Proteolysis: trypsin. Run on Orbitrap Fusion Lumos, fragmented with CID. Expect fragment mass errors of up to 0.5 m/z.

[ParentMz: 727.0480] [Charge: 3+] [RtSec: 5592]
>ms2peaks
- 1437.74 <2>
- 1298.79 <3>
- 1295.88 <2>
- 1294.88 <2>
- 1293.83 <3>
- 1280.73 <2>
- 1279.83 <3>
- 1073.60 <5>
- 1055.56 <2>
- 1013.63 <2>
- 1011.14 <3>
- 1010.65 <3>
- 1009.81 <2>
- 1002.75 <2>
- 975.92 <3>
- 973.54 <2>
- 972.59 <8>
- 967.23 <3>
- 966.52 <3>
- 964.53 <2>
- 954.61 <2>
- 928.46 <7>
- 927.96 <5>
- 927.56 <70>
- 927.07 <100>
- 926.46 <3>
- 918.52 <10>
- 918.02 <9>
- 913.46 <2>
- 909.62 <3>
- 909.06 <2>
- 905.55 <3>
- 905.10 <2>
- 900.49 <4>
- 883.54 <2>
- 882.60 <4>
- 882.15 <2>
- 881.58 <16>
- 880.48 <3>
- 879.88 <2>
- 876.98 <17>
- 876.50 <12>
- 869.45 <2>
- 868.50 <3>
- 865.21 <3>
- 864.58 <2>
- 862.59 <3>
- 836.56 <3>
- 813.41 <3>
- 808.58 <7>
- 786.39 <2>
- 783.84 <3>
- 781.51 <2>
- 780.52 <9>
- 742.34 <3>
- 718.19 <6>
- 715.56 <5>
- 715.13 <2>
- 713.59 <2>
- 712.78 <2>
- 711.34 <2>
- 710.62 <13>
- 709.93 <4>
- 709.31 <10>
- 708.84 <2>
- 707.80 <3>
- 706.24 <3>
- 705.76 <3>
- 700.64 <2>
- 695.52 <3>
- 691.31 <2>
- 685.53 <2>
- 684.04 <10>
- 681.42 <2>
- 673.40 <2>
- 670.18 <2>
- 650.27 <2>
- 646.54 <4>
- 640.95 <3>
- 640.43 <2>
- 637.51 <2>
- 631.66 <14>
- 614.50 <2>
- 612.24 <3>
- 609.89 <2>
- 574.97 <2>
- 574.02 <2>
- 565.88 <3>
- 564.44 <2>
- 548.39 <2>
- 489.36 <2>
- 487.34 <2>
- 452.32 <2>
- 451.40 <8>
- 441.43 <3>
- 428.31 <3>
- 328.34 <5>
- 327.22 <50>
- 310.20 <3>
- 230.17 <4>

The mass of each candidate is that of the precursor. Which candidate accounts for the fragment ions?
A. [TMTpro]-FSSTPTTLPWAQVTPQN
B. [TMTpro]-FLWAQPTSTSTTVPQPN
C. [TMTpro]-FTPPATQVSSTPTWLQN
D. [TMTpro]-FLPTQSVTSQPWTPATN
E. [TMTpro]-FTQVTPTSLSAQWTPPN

Answer E: [TMTpro]-FTQVTPTSLSAQWTPPN. The counts of b and y ions that match are 1 for A, 2 for B, 2 for C, 2 for D and 15 for E.

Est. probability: 99%
Identified fragments:
y2: 230.17
y3: 327.22
y4: 428.31
y6: 742.34
y7: 813.41
y8: 900.49
y12: 1298.79
b3: 681.42
b4: 780.52
b5: 881.58
b9: 1279.83
b9++: 640.43
b10++: 684.04
b13++: 876.50
b14++: 927.07
y3-NH3: 310.20
b9-H2O++: 631.66
b11-H2O++: 710.62
b14-H2O++: 918.02
b4 iso1: 781.51